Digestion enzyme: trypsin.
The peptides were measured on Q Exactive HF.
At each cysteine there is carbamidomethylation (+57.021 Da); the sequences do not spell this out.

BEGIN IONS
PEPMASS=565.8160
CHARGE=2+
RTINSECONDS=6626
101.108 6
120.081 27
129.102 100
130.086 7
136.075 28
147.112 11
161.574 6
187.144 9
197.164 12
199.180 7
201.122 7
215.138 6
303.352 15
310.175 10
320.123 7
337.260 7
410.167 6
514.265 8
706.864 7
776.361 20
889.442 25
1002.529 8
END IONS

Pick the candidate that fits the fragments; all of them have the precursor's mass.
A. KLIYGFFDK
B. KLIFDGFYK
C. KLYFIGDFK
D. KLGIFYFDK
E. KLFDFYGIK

B
Tally of matched b and y ions: 4 for A, 6 for B, 3 for C, 3 for D and 3 for E.

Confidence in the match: confident
Explained peaks: a1 at 101.11; Imm-F at 120.08; y1-H2O at 129.10; y1-NH3 at 130.09; Imm-Y at 136.08; y1 at 147.11; y2 at 310.18; int. FDG at 320.12; b3-H2O at 337.26; y4 at 514.27; y6 at 776.36; y7 at 889.44; y8 at 1002.53